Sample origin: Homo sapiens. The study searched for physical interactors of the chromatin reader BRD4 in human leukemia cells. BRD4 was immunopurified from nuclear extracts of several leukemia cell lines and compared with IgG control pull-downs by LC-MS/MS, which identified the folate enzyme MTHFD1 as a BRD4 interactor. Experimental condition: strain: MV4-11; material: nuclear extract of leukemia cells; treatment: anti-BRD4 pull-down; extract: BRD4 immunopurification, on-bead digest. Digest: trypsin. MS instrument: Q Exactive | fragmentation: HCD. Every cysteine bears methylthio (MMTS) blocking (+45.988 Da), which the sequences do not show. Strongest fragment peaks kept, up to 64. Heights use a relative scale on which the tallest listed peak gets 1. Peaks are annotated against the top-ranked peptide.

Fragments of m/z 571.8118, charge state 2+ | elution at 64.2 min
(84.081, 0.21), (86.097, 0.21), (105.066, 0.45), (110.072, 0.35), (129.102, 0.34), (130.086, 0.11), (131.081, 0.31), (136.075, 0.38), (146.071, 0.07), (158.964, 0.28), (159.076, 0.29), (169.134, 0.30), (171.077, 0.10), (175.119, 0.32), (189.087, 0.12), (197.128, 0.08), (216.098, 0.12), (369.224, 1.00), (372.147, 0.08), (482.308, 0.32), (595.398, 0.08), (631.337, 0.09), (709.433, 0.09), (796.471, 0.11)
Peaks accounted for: y1 +R 175.119; y3 +PP 369.224; y4 +I 482.308; y5 +I 595.398; y6 +N 709.433; y7 +S 796.471; b2 +SA 159.076; a2 131.081; internal ST-18 171.077; internal ST 189.087; imm(L/I) 86.097
Putative peptide: SASTSNIIPPR [secure]
PTMs: none; Theoretical neutral mass: 1141.6091 Da; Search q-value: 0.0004; From protein: Signal recognition particle subunit SRP72 (SRP72, O76094)